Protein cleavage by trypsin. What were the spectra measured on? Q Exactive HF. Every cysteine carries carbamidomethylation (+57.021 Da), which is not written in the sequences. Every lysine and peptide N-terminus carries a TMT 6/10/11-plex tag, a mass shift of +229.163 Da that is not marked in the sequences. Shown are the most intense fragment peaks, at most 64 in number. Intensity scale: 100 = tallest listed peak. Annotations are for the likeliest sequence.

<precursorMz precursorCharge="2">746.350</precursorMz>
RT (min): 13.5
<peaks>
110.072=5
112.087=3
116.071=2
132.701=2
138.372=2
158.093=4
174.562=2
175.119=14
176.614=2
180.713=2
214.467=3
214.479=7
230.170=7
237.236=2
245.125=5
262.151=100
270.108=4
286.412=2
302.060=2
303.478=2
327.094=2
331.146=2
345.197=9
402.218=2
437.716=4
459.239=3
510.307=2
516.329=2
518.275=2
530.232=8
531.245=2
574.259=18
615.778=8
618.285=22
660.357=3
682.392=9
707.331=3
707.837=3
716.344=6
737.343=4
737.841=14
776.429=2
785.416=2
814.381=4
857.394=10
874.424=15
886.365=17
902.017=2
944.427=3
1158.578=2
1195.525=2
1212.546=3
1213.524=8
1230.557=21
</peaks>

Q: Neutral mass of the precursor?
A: The expression (m/z − 1.00728) × 2 evaluates to 1490.685 Da.

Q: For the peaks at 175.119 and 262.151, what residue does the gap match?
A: The residue matching the gap of 87.032 is serine (S), residue mass 87.032.

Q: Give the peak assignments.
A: y1 +R (175.119); y2 +S (262.151); y6 (618.285); y12++ (574.259); b1 +D (345.197); b2 +G (402.218); b3 +G (459.239); b7 (874.424); b7++ (437.716); b11 (1230.557); b11++ (615.778); y1-NH3 (158.093); y2-NH3 (245.125); b7-NH3 (857.394); b8-NH3 (944.427); b11-H2O (1212.546); b11-NH3 (1213.524); p-H2O++ (737.343); p-NH3++ (737.841); internal PGD (270.108); imm R-NH3 (112.087); cleaved tag (230.170)

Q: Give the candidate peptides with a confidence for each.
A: DGGSRGDSPGDSR
Match probability: 90%

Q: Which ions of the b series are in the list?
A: b1, b2, b3, b7 and b11.

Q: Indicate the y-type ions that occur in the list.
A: y1, y2, y6 and y12.